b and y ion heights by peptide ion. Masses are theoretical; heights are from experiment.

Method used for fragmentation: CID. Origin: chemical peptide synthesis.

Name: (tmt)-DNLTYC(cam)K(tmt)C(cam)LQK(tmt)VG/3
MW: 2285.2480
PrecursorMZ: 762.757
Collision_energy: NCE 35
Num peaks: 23
345.197 36 b_1
459.240 23 b_2
532.366 30 y_3
572.324 21 b_3
645.902 23 y_7(2+)
660.424 34 y_4
673.372 26 b_4
677.365 43 b_7(2+)
725.917 43 y_8(2+)
773.508 17 y_5
807.449 40 y_9(2+)
813.923 26 b_9(2+)
836.435 17 b_5
857.973 34 y_10(2+)
877.952 57 b_10(2+)
914.515 32 y_11(2+)
933.539 36 y_6
971.536 100 y_12(2+)
996.466 11 b_6
1056.581 55 b_11(2+)
1290.797 4 y_7
1353.724 2 b_7
1450.827 2 y_8

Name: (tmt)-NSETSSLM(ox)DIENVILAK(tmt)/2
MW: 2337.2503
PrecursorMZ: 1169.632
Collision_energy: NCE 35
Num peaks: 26
376.276 15 y_1
447.313 12 y_2
560.288 27 b_3
661.335 6 b_4
673.481 15 y_4
748.367 9 b_5
772.549 6 y_5
835.399 12 b_6
839.468 3 y_13(2+)
886.592 15 y_6
948.484 15 b_7
998.029 6 y_16(2+)
1015.635 15 y_7
1095.519 9 b_8
1128.719 100 y_8
1210.546 18 b_9
1243.746 9 y_9
1323.630 6 b_10
1390.781 6 y_10
1452.673 9 b_11
1503.865 3 y_11
1566.715 3 b_12
1665.784 9 b_13
1778.977 9 y_14
1891.952 3 b_15
1962.989 6 b_16

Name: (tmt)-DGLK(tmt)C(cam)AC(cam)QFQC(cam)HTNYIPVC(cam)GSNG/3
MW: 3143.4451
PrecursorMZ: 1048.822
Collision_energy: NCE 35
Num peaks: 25
345.197 4 b_1
494.166 6 y_5
690.288 41 y_7
696.362 3 b_8(2+)
769.897 3 b_9(2+)
803.372 9 y_8
833.926 6 b_10(2+)
872.561 3 b_4
877.375 1 y_15(2+)
913.941 3 b_11(2+)
941.404 1 y_16(2+)
966.435 1 y_9
982.471 6 b_12(2+)
1021.419 3 y_17(2+)
1032.591 3 b_5
1080.478 1 y_10
1090.016 9 b_14(2+)
1171.548 34 b_15(2+)
1228.090 100 b_16(2+)
1276.616 1 b_17(2+)
1318.584 3 y_12
1326.150 22 b_18(2+)
1391.718 1 b_8
1400.635 6 y_22(2+)
1478.615 1 y_13

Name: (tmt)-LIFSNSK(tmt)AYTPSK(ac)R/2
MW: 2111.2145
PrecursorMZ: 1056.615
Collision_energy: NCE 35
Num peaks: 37
343.254 48 b_1
345.224 5 y_2
432.257 3 y_3
456.338 68 b_2
529.309 100 y_4
603.407 43 b_3
611.361 4 y_8(2+)
624.889 2 b_7(2+)
630.357 51 y_5
654.877 6 y_9(2+)
660.408 18 b_8(2+)
690.439 29 b_4
711.899 13 y_10(2+)
741.940 27 b_9(2+)
755.415 28 y_11(2+)
792.464 30 b_10(2+)
793.420 61 y_6
804.482 34 b_5
828.949 29 y_12(2+)
840.990 2 b_11(2+)
864.457 64 y_7
884.506 18 b_12(2+)
885.491 71 y_13(2+)
891.514 19 b_6
969.559 58 b_13(2+)
1221.715 31 y_8
1248.772 52 b_7
1308.747 35 y_9
1319.809 52 b_8
1422.790 31 y_10
1482.872 80 b_9
1509.822 61 y_11
1583.920 94 b_10
1656.891 72 y_12
1768.005 7 b_12
1769.975 41 y_13
1938.110 27 b_13

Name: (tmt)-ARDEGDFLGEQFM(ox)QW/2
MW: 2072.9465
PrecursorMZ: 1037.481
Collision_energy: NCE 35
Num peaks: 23
457.308 5 b_2
572.335 32 b_3
660.325 8 b_10(2+)
701.378 11 b_4
724.354 14 b_11(2+)
755.318 5 y_5
758.399 5 b_5
797.889 24 b_12(2+)
871.406 54 b_13(2+)
873.426 89 b_6
884.361 11 y_6
887.380 8 y_14(2+)
935.436 100 b_14(2+)
941.382 11 y_7
1020.495 22 b_7
1133.579 27 b_8
1190.600 11 b_9
1201.535 16 y_9
1319.643 24 b_10
1447.702 11 b_11
1502.626 3 y_12
1594.770 8 b_12
1741.805 3 b_13

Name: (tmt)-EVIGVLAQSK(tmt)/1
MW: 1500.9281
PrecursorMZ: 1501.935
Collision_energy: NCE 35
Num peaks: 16
458.281 20 b_2
463.308 17 y_2
571.365 31 b_3
591.366 30 y_3
628.387 67 b_4
662.403 47 y_4
727.455 94 b_5
775.488 56 y_5
840.539 100 b_6
874.556 15 y_6
911.576 88 b_7
931.577 97 y_7
1039.635 87 b_8
1044.661 58 y_8
1126.667 40 b_9
1143.730 82 y_9

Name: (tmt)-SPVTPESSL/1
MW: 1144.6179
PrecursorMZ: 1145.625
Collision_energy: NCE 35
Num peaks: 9
414.255 1 b_2
513.323 27 b_3
532.261 29 y_5
614.371 100 b_4
633.309 11 y_6
829.430 55 y_8
840.466 44 b_6
927.498 23 b_7
1014.531 30 b_8

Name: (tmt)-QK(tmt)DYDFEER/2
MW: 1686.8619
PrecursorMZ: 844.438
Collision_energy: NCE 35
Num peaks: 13
304.162 24 y_2
358.229 3 b_1
695.299 3 y_5
715.487 1 b_2
830.514 67 b_3
858.363 65 y_6
973.390 5 y_7
993.577 3 b_4
1108.604 100 b_5
1255.672 3 b_6
1330.648 3 y_8
1384.715 30 b_7
1513.757 20 b_8

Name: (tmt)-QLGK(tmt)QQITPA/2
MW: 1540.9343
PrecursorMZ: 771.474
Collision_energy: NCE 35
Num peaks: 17
358.229 3 b_1
471.313 3 b_2
507.329 3 b_5(2+)
529.298 2 y_5
536.322 1 y_8(2+)
571.358 22 b_6(2+)
627.900 41 b_7(2+)
657.357 3 y_6
678.424 100 b_8(2+)
726.951 8 b_9(2+)
885.592 2 b_4
1013.651 2 b_5
1071.636 3 y_8
1141.709 2 b_6
1184.720 3 y_9
1254.793 2 b_7
1355.841 2 b_8

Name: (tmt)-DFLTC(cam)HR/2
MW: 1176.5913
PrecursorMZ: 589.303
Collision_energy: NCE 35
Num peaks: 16
175.119 29 y_1
287.132 4 y_4(2+)
312.178 11 y_2
343.674 7 y_5(2+)
345.197 76 b_1
417.208 3 y_6(2+)
472.209 14 y_3
492.266 27 b_2
502.247 23 b_6(2+)
573.256 45 y_4
605.350 30 b_3
686.340 24 y_5
706.397 34 b_4
833.409 100 y_6
866.428 65 b_5
1003.487 76 b_6

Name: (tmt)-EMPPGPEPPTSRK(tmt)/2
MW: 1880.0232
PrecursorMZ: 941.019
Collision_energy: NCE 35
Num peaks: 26
359.213 27 b_1
376.276 8 y_1
457.785 7 y_6(2+)
490.253 40 b_2
532.377 2 y_2
570.832 2 y_8(2+)
587.306 10 b_3
599.343 4 y_9(2+)
619.409 3 y_3
647.869 15 y_10(2+)
684.359 3 b_4
696.396 62 y_11(2+)
720.457 2 y_4
741.380 6 b_5
753.385 7 b_12(2+)
761.916 44 y_12(2+)
817.509 4 y_5
838.433 3 b_6
914.562 100 y_6
967.476 48 b_7
1140.657 9 y_8
1197.679 11 y_9
1294.732 23 y_10
1391.784 51 y_11
1505.762 5 b_12
1522.825 8 y_12

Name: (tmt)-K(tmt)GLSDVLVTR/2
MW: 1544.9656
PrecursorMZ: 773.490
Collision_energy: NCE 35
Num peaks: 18
375.235 1 y_3
480.300 12 b_5(2+)
488.319 2 y_4
529.834 15 b_6(2+)
586.376 8 b_7(2+)
587.428 92 b_1
635.910 11 b_8(2+)
644.450 3 b_2
686.434 11 b_9(2+)
702.414 6 y_6
757.534 5 b_3
844.566 3 b_4
902.531 2 y_8
959.593 100 b_5
1058.661 4 b_6
1171.745 8 b_7
1270.813 10 b_8
1371.861 10 b_9